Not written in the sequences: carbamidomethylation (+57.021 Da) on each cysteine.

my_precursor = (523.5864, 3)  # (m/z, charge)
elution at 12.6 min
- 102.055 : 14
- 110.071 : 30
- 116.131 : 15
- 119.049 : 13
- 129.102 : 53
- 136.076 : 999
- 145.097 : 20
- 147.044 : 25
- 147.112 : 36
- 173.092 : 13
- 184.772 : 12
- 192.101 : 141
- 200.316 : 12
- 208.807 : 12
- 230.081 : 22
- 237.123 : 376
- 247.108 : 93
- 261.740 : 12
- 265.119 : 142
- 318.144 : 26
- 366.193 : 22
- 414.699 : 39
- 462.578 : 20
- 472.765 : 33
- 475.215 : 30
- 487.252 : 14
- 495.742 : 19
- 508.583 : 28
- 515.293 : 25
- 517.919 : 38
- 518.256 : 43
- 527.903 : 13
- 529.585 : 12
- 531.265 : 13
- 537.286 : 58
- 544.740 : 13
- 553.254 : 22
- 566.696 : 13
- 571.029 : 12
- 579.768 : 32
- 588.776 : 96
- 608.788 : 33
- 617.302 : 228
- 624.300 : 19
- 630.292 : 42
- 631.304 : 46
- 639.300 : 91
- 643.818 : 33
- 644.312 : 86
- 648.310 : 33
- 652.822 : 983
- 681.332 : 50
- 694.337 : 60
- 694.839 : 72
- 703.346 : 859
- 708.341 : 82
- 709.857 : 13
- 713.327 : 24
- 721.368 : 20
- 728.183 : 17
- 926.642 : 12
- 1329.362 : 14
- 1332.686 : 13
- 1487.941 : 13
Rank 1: YTACETARTPRDK, firm
Precursor mass error: -2.5 ppm | Cleavages seen: 7 of 12 | From protein: Prothrombin (F2, P00734) | Protein positions: 87-99 | Taxon: Homo sapiens | Measured neutral mass: 1567.737 Da
Peak annotations:
147.11: y_1+
515.29: y_4+
472.77: y_8++
537.29: y_9++
617.30: y_10++
652.82: y_11++
703.35: y_12++
265.12: b_2+
129.10: y_1-H2O+
608.79: y_10-NH3++
643.82: y_11-H2O++
644.31: y_11-NH3++
694.34: y_12-H2O++
694.84: y_12-NH3++
247.11: b_2-H2O+
318.14: b_3-H2O+
237.12: a_2+
145.10: internal TA-CO
173.09: internal TA
102.06: immonium E
136.08: immonium Y

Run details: The sample was sourced from Homo sapiens. The sample was digested using trypsin. Fragmented by HCD.